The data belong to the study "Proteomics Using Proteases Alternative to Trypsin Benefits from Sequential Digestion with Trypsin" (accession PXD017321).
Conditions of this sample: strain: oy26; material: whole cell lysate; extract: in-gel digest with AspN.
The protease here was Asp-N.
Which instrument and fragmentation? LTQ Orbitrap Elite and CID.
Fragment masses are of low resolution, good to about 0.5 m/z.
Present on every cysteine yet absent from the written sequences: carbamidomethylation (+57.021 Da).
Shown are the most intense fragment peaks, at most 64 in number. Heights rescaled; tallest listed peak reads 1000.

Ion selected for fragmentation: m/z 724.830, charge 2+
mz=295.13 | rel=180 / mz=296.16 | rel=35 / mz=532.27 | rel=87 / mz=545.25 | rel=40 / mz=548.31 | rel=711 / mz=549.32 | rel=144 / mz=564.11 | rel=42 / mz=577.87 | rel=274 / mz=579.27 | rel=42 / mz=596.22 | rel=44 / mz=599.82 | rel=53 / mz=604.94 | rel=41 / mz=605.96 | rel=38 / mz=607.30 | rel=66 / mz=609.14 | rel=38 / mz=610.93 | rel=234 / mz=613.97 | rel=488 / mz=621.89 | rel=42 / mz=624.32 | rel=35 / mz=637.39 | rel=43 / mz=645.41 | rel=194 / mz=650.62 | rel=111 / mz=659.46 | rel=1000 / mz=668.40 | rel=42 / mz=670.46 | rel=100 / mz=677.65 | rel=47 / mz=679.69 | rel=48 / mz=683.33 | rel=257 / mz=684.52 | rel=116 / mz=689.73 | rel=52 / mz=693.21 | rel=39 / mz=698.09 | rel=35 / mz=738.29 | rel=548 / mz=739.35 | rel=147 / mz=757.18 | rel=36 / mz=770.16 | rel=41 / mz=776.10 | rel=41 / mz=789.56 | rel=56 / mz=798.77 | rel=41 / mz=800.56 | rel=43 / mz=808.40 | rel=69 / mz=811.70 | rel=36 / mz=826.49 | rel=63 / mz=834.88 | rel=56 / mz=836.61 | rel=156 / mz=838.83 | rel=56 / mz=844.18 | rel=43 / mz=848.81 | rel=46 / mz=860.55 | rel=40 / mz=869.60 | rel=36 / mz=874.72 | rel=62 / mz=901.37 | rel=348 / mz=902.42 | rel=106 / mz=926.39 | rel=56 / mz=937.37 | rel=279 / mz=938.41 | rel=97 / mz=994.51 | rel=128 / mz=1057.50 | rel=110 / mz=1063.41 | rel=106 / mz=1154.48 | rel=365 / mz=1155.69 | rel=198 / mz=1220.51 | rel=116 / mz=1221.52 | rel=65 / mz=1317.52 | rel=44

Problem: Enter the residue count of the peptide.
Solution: The peptide has 11 residues.

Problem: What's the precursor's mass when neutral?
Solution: It comes to 1447.645 Da, via (m/z − 1.00728) × 2.

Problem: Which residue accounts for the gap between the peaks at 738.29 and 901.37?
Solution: Gap 163.08: tyrosine (Y), residue mass 163.06.

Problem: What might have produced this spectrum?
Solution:
* DIYRYPEGCYL | 0.99

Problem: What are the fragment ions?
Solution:
y2 +YL	295.13
y6	738.29
y7 +Y	901.37
y8 +R	1057.50
y9 +Y	1220.51
y9++	610.93
b4	548.31
b6 +YP	808.40
b7 +E	937.37
b8 +G	994.51
b9 +C	1154.48
b9++	577.87
b10 +Y	1317.52
b10++	659.46
a5	683.33
b4 iso1	549.32
y6 iso1	739.35
y7 iso1	902.42
b7 iso1	938.41
y9 iso1	1221.52

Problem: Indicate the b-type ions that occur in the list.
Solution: b4, b6, b7, b8, b9 and b10.

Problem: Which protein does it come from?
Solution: NAD-dependent malic enzyme (mae2, P40375), residues 116 to 126.